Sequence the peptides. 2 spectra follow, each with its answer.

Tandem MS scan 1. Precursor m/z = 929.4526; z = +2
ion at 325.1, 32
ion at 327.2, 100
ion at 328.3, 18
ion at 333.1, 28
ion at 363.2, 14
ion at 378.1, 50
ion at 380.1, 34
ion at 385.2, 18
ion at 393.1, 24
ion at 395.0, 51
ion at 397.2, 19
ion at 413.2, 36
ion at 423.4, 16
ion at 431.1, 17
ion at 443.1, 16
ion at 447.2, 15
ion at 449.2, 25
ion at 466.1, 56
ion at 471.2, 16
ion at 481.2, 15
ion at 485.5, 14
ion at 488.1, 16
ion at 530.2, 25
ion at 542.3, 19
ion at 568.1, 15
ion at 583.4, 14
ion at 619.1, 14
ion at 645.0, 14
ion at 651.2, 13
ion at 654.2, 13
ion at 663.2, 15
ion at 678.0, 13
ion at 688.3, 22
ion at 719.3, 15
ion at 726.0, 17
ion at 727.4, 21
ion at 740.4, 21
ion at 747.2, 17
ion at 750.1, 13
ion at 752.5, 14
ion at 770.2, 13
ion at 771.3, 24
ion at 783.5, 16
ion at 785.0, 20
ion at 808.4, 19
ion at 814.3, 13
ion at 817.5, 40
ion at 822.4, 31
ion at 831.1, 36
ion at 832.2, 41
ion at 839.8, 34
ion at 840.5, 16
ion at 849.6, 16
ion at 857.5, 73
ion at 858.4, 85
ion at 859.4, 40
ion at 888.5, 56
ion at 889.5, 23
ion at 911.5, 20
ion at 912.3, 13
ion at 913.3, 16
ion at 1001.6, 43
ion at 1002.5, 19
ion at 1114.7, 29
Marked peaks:
- y6, 688.3
- y7, 817.5
- y8, 888.5
- y9, 1001.6
- y10, 1114.7
- b7, 857.5
- b4-H2O, 443.1
- y8 M+1, 889.5
- y9 M+1, 1002.5
Matches:
#1 EEDSPWLLAEGQQLSR, highly likely
Mass error: +0.1 ppm
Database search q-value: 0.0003

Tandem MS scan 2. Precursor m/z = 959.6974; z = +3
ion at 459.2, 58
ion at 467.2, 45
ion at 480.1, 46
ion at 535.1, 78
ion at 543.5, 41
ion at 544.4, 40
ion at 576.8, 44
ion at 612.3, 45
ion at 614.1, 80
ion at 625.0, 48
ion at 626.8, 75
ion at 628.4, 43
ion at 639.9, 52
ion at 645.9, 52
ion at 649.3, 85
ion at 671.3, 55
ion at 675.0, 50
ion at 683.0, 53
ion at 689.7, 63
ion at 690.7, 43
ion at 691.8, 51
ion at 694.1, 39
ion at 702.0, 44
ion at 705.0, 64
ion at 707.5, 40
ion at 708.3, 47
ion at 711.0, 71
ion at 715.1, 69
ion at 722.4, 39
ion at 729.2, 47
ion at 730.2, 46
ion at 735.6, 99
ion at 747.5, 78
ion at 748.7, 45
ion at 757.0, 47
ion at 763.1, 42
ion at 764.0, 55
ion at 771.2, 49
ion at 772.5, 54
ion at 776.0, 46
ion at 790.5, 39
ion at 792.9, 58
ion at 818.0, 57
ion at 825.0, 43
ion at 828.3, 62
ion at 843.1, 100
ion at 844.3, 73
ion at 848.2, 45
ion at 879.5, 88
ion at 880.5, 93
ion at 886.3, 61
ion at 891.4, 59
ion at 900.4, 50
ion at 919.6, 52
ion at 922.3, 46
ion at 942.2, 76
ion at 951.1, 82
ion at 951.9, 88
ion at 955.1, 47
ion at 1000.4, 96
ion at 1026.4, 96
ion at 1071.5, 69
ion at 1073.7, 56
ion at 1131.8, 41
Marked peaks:
- y6, 671.3
- b4, 467.2
- b6, 729.2
- b7, 828.3
- b9, 1000.4
- b10, 1071.5
Matches:
#1 DVDHDFVGDAC[+57.0215]DSDQDQDGDGHQDSK, highly likely
Mass error: +0.1 ppm
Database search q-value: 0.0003

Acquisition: The peptides come from proteins digested with trypsin. For these measurements the instrument was LTQ Orbitrap Elite. Fragment tolerance: 0.5 m/z.